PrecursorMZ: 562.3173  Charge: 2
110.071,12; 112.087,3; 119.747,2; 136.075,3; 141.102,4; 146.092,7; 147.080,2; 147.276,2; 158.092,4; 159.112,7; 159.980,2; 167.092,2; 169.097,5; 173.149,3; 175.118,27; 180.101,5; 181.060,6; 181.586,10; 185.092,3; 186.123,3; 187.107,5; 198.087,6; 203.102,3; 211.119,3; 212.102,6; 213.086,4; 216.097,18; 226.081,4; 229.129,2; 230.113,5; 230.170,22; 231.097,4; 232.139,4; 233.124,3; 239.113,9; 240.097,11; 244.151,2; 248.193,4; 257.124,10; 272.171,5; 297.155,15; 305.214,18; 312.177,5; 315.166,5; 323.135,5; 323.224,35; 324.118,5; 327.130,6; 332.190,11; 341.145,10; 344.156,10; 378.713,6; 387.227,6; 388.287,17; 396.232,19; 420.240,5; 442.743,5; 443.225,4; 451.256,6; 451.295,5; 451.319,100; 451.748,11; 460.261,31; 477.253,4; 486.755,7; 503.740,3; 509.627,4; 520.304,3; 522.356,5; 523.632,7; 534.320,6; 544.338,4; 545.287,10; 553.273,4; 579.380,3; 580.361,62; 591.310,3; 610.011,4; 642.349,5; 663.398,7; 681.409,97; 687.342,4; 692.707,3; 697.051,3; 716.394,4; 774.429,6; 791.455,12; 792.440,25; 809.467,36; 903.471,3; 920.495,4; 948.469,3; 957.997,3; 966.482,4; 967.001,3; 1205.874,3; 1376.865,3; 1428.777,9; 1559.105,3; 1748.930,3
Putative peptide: VSQQTEK(tmtpro), 0.98
Chemical formula: C41[13C]7H83N11[15N]2O17
Calculated monoisotopic mass: 1122.6205 Da
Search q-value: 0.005
Organism: Mus musculus
Order taken from the database: V1-S2
Peak assignments: 451.319 [y1], 681.409 [y3], 580.361 [y2], 809.467 [y4], 460.261 [y5-H2O^2+], 792.440 [y4-NH3], 396.232 [y4-H2O^2+], 216.097 [int(SQ)], 305.214 [intact tag], 297.155 [b3-H2O], 791.455 [y4-H2O], 344.156 [int(SQQ)], 257.124 [int(QQ)], 159.112 [a2], 663.398 [y3-H2O], 212.102 [int(QT-H2O)], 198.087 [int(SQ-H2O)], 169.097 [b2-H2O], 315.166 [b3], 230.113 [int(QT)], 187.107 [b2], 920.495 [y5-NH3], 213.086 [int(TE-H2O)], 231.097 [int(TE)], 443.225 [b4], 203.102 [int(TE-CO)], 229.129 [int(QQ-CO)]

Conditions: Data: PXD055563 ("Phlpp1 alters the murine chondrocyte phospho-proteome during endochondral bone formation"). The material is from Mus musculus. Recorded for this sample: material: chondrocytes; extract: total protein (unenriched); fraction: 11. Enzyme: trypsin. Acquisition was done on Orbitrap Fusion Lumos.